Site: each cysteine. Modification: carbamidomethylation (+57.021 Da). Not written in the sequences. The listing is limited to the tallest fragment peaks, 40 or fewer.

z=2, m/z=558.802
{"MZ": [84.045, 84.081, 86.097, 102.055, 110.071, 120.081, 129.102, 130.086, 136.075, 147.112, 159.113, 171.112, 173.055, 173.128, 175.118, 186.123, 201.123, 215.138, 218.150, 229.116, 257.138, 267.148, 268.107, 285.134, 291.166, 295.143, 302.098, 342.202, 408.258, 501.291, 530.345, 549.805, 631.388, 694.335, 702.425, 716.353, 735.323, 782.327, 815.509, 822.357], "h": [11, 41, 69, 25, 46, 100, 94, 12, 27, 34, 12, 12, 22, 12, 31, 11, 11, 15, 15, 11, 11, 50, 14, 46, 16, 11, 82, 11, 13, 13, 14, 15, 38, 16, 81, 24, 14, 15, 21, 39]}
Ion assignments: y1-H2O = 129.102, b3 = 302.098, y6 = 702.425, Imm-L/I = 86.097, Imm-K-NH3 = 84.081, y5 = 631.388, y1 = 147.112, Imm-E = 102.055, b2 = 173.055, y7 = 815.509, y4 = 530.345, y9 2+ = 501.291, y7 2+ = 408.258, y1-NH3 = 130.086, Imm-E-H2O = 84.045
Putative IDs:
  DGEIATLNRK 99%
Molecular formula: C46H81N15O17 | Monoisotopic mass: 1115.5935 Da | Cleavages seen: 7 of 9 | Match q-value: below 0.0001 | Source protein: Alpha-taxilin (100122664, A0A7M7M1W5) | Residues: 334-343

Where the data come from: The biological material was derived from Nasonia vitripennis. Proteins were proteolysed with trypsin. Source instrument: Q Exactive HF.